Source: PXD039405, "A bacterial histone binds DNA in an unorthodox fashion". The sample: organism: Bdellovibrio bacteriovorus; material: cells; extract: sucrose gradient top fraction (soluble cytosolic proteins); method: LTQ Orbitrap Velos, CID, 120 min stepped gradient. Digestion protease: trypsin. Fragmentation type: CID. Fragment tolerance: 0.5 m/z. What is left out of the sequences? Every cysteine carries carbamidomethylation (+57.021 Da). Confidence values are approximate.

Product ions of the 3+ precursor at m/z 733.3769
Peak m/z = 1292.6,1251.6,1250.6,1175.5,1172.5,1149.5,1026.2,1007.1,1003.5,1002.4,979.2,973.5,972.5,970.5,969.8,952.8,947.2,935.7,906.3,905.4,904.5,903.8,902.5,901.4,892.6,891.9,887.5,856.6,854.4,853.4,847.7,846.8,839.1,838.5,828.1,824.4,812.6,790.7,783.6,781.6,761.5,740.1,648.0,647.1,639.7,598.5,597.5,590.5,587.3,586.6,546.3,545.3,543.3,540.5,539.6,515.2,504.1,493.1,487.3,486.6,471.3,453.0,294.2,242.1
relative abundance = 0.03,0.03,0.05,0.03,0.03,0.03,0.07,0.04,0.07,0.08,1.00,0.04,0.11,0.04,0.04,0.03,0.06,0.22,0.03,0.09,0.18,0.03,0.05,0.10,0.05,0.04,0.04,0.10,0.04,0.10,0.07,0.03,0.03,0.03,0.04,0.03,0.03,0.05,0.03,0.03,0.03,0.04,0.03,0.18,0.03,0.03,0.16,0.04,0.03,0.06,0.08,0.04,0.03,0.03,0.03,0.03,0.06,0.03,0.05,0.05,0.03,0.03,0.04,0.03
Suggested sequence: LQSSAQQIGISLPHSLEDM(+15.99)K (fairly confident, 90%)
Elemental formula: C93H156N26O33S
Error: +1.8 ppm
Bond coverage: 7 of 19
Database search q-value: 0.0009
Species: Bdellovibrio bacteriovorus
Measured neutral mass: 2197.109 Da
Ion assignments:
294.2	y2+
972.5	y8+
1172.5	y10+
891.9	y16++
935.7	y17++
979.2	y18++
242.1	b2+
487.3	b5+
647.1	y18-H2O+++
597.5	b6-H2O+
838.5	b8-H2O+
856.6	y15++ or b8+
598.5	b6-H2O+ iso1
973.5	y8+ iso1